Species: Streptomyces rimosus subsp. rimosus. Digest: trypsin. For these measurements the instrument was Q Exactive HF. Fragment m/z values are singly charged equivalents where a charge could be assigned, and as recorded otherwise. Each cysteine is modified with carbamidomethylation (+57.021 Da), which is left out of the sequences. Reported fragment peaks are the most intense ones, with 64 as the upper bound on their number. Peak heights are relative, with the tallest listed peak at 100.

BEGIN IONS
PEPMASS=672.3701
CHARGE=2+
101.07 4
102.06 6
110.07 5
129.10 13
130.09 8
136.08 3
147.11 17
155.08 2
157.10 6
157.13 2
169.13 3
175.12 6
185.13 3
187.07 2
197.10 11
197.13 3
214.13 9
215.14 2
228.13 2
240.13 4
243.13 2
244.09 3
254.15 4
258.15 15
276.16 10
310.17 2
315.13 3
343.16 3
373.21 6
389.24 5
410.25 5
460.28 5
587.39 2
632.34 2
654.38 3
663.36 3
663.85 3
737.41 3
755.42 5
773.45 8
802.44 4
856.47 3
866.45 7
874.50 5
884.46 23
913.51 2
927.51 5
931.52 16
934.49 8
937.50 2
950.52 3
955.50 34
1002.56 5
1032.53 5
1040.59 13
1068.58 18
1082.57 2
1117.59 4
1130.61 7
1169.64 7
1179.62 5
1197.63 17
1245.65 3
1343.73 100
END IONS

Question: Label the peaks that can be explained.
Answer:
147.11 → y1
276.16 → y2
389.24 → y3
460.28 → y4
934.49 → y8
1130.61 → y10
214.13 → b2
410.25 → b4
654.38 → b6
755.42 → b7
884.46 → b8
955.50 → b9
1068.58 → b10
1197.63 → b11
129.10 → y1-H2O
130.09 → y1-NH3
258.15 → y2-H2O
197.10 → b2-NH3
737.41 → b7-H2O
866.45 → b8-H2O
937.50 → b9-H2O
1179.62 → b11-H2O
856.47 → a8
927.51 → a9
1040.59 → a10
1169.64 → a11
1343.73 → p
157.13 → int. AL-CO
169.13 → int. PV-CO
185.13 → int. AL
197.13 → int. PV
215.14 → int. LE-CO
243.13 → int. LE
102.06 → imm E

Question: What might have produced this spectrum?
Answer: GRPVPFTEALEK - near certain, 99%